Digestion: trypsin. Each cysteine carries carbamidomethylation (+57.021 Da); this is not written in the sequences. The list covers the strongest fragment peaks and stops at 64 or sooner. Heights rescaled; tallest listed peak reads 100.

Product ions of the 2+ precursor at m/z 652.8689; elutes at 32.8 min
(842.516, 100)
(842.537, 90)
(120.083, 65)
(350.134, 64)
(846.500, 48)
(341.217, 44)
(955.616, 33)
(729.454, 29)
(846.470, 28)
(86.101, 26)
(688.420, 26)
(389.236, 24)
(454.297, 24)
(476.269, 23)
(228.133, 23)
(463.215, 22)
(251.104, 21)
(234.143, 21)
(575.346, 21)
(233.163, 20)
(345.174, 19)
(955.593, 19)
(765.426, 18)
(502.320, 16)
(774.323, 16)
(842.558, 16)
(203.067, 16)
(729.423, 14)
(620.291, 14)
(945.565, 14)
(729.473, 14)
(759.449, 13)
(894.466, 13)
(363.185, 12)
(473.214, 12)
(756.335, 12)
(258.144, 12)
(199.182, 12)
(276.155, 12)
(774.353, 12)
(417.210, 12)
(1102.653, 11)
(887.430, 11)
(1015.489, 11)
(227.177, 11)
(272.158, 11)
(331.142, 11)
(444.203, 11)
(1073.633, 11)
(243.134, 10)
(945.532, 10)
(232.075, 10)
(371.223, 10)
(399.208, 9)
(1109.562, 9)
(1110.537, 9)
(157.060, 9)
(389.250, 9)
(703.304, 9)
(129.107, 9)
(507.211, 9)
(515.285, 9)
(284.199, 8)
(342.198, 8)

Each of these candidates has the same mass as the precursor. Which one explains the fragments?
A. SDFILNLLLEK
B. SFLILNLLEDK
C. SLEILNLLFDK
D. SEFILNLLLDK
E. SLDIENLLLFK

Choice A, SDFILNLLLEK.

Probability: 0.99
What each peak is:
120.083: imm(F)
203.067: b2
258.144: y2-H2O
276.155: y2
341.217: internal ILN
350.134: b3
371.223: y3-H2O
389.236: y3
463.215: b4
502.320: y4
729.454: y6
842.537: y7
955.616: y8
Looks chimeric with: DYDLLLIGASESNLLYR, 3+, precursor 652.33. Ions: b4 507.211, b5 620.291, y6 765.426, y7 894.466, y10 1109.562